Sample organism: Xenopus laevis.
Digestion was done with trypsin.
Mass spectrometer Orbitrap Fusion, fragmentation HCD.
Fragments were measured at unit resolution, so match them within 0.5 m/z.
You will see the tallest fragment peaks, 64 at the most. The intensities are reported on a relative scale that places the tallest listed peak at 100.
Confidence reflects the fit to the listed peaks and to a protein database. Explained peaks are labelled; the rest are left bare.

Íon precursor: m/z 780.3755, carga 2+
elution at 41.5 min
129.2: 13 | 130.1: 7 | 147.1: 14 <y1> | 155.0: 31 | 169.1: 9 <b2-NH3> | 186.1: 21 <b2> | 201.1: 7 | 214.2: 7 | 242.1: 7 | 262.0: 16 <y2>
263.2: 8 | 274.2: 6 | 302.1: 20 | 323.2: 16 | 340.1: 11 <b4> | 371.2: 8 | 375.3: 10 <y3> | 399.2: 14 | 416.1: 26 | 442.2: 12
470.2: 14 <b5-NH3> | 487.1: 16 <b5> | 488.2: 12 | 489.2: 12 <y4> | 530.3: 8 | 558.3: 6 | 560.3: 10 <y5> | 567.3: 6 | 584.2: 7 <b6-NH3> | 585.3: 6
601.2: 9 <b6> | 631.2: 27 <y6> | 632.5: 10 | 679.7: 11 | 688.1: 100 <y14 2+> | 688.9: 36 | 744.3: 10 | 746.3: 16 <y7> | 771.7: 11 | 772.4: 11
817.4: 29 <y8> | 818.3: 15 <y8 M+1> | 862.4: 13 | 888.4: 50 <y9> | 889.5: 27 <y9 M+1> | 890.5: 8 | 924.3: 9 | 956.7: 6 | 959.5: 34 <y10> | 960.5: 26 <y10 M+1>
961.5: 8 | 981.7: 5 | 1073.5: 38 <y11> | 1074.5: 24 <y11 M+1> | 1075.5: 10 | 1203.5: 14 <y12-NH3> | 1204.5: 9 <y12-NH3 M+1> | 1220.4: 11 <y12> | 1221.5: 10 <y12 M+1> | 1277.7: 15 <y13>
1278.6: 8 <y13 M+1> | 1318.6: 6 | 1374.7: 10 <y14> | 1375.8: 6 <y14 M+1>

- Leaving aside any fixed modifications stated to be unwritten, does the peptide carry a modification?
  No, nothing to report.

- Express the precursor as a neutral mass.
  1558.736 Da, obtained as 2 × (m/z − 1.00728).

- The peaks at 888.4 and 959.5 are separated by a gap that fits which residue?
  Observed difference: 71.1. Matching residue: alanine (A). Residue mass: 71.0.

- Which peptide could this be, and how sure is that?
  ANPGFNAAADAANLDK
P(correct): 99%

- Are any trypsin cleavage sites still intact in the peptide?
  No site was missed.

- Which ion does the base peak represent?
  m/z 688.1, ion y14 2+, the last 14 residues (PGFNAAADAANLDK), charge 2+.

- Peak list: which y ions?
  y1, y2, y3, y4, y5, y6, y7, y8, y9, y10, y11, y12, y13 and y14.

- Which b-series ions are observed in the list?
  b2, b4, b5 and b6.